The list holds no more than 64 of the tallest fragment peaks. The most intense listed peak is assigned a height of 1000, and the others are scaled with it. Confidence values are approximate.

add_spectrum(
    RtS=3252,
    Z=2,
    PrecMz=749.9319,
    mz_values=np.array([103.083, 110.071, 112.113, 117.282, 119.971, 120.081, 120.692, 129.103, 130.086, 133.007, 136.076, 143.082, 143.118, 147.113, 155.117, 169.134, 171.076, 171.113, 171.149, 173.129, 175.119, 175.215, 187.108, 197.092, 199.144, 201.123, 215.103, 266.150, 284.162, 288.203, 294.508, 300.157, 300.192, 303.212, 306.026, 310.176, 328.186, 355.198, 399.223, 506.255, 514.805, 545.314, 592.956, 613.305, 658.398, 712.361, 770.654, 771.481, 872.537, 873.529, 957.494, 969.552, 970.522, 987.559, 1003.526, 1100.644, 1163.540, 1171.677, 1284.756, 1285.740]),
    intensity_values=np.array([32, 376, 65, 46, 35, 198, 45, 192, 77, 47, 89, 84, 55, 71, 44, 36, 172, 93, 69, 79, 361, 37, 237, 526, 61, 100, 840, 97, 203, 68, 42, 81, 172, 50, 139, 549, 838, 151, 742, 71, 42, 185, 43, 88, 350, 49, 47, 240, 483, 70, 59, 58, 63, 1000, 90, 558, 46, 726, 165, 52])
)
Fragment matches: 175.12: y1 +R; 303.21: y2 +K; 545.31: y4 +NQ; 658.40: y5 +I; 771.48: y6 +I; 872.54: y7 +T; 987.56: y8 +D; 1100.64: y9 +I; 1171.68: y10 +A; 1284.76: y11 +I; 215.10: b2 +[Delta:H(2)C(2)]-TS; 328.19: b3 +I; 399.22: b4 +A; 969.55: y8-H2O; 970.52: y8-NH3; 197.09: b2-H2O; 310.18: b3-H2O; 187.11: a2; 300.19: a3; 173.13: int(SI-CO); 201.12: int(SI); 300.16: int(AID)
Shortlist: {"[Delta:H(2)C(2)]-TSIAIDTIINQKR": "very likely, 90%"}
Calculated mass: 1497.8515 Da; Precursor mass error: -1.5 ppm; Bond coverage: 10 of 12; Protein match: ATP synthase F(1) complex subunit alpha, mitochondrial (ATP5F1A, P25705); Protein positions: 219-231; Neutral mass: 1497.849 Da

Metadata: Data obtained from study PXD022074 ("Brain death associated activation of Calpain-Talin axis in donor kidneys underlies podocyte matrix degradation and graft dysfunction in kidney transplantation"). The sample was obtained from Homo sapiens. Experimental condition: run type: fraction series; material: kidney cortex biopsy, pooled; fraction: gel slice 13. Digestion enzyme: trypsin. MS used: Q Exactive HF.